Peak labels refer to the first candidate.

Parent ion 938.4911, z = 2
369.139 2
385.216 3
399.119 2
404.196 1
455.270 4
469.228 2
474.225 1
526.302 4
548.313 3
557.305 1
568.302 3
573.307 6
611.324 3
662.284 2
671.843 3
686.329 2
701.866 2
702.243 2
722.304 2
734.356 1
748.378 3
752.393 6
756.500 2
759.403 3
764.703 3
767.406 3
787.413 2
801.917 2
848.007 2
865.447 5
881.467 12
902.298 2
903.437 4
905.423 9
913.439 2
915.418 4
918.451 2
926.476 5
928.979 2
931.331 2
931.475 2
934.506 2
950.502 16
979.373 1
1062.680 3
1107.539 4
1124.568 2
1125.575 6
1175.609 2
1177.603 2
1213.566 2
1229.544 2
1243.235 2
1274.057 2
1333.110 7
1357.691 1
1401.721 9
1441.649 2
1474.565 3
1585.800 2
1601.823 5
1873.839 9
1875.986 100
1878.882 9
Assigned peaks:
mz,ion
455.270,b4
474.225,y4
526.302,b5
573.307,y5
701.866,b13^2
752.393,b7
865.447,b16^2
926.476,y8
950.502,b9
1107.539,y10-NH3
1124.568,y10
1175.609,b11
1601.823,b15
Match: LANRAPEPTPQQVAQQQ (very high)
PTMs: none | Formula: C79H130N26O27 | Calculated mass: 1874.9599 Da | Share of listed intensity explained: 19% | Bonds covered: 9 of 16 | Species: Homo sapiens | Order not shown by the fragments: L1-R4, P6-E7, P8-T9, P10-Q11, A14-Q15

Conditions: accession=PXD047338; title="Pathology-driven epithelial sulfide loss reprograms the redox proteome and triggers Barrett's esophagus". The sample was taken from Homo sapiens. The sample: material: esophageal biopsy. Enzyme used for proteolysis: trypsin. The instrument was timsTOF Pro 2.